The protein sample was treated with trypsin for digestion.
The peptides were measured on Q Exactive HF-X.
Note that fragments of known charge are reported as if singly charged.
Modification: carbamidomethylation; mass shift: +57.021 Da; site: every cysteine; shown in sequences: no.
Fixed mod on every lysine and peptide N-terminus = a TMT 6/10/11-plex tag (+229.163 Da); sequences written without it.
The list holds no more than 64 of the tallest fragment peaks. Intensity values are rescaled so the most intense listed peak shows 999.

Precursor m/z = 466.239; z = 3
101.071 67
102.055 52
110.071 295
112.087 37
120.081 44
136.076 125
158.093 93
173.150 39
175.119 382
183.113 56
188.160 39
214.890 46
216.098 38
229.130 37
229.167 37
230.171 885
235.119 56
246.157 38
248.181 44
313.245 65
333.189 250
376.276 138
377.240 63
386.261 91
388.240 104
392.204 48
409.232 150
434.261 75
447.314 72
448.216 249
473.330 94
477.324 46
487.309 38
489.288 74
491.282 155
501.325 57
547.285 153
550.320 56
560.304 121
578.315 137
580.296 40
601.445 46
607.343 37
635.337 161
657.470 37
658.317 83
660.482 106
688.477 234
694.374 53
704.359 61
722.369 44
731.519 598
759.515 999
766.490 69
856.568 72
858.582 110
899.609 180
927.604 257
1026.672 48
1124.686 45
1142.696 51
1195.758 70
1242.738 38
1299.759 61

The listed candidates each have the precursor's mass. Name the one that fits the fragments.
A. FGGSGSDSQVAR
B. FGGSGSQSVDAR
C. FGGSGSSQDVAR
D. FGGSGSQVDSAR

D, i.e. FGGSGSQVDSAR. The b and y ion matches total 9 for A, 9 for B, 8 for C and 11 for D.

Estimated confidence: 99%
What each peak is: 101.07 imm(Q), 112.09 imm(R-NH3), 120.08 imm(F), 158.09 y1-NH3, 175.12 y1, 216.10 y4-NH3^2, 229.13 y2-NH3, 230.17 tag ion, 246.16 y2, 333.19 y3, 377.24 b1, 434.26 b2, 448.22 y4, 491.28 b3, 547.29 y5, 550.32 a4, 560.30 b4-H2O, 578.32 b4, 607.34 a5, 635.34 b5, 658.32 y6-NH3, 694.37 a6, 704.36 b6-H2O, 722.37 b6